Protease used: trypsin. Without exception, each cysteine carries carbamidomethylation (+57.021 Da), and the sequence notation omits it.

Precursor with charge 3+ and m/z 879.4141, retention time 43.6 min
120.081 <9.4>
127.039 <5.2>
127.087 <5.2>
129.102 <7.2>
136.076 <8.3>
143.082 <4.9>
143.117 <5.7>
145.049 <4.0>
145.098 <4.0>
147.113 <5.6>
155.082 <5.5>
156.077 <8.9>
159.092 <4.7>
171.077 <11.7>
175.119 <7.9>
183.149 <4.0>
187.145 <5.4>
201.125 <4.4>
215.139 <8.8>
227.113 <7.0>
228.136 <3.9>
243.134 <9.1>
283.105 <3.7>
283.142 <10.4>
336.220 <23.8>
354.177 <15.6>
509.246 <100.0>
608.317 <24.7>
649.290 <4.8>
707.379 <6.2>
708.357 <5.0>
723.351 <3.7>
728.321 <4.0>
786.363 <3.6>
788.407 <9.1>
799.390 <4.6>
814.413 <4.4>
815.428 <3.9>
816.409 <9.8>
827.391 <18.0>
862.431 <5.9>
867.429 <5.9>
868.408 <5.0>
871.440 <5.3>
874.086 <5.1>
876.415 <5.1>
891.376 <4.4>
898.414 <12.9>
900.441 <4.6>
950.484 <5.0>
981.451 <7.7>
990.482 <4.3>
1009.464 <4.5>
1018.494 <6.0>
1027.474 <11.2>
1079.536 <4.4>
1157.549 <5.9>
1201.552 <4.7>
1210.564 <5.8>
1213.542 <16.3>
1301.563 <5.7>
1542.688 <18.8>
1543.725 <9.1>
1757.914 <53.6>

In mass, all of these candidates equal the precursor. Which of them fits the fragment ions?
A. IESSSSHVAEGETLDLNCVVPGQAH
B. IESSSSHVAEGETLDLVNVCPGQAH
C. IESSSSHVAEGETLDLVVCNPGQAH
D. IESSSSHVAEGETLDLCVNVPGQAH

Option A.

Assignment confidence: 0.99
Identified fragments:
* 127.087 = int(PG-CO)
* 155.082 = int(PG)
* 156.077 = y1
* 215.139 = a2
* 227.113 = y2
* 228.136 = int(LN)
* 243.134 = b2
* 283.142 = int(PGQ)
* 354.177 = int(PGQA)
* 509.246 = y5
* 608.317 = y6
* 707.379 = y7
* 728.321 = b7
* 799.390 = a8
* 827.391 = b8
* 867.429 = y8
* 876.415 = b17-H2O++
* 898.414 = b9
* 981.451 = y9
* 1009.464 = b10-H2O
* 1027.474 = b10
* 1213.542 = b12
* 1542.688 = b15